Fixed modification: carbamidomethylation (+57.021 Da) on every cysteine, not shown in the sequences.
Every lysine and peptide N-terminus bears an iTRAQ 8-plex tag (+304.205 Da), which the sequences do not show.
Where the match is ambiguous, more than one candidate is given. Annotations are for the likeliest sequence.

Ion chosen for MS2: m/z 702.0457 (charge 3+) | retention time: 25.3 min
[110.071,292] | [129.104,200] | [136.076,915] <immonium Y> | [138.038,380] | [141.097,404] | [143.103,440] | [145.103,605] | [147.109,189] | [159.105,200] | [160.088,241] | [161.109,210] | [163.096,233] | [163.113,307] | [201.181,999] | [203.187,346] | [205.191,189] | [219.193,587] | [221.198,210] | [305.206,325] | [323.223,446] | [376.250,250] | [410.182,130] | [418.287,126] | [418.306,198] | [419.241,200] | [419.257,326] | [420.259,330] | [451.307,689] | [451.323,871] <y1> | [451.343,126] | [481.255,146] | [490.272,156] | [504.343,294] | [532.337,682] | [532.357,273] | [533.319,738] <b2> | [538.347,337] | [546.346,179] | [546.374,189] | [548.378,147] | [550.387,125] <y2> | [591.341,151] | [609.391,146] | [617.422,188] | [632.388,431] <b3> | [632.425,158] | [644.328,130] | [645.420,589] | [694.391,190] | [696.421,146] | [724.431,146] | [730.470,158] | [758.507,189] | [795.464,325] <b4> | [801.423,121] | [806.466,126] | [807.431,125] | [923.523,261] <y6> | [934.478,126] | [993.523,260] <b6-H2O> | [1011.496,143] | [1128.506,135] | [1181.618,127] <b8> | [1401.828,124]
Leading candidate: LDVYESAVGDSNVK (90%)
Elemental formula: C78[13C]14H150N22[15N]2O31 | Calculated monoisotopic mass: 2103.1309 Da | Matched intensity: 22% | Bonds covered: 6 of 13 | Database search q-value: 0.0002 | Neutral mass: 2103.115 Da | Residues the ladder does not order: L1-D2, E5-V8, G9-N12

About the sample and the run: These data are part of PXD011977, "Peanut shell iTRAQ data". Sample species: Arachis hypogaea. The sample: run type: fraction series; material: shell; extract: high-pH reversed-phase peptide fraction; itraq channels: mixed treatment conditions. Cleaved with trypsin. The mass spectrometer was TripleTOF 5600.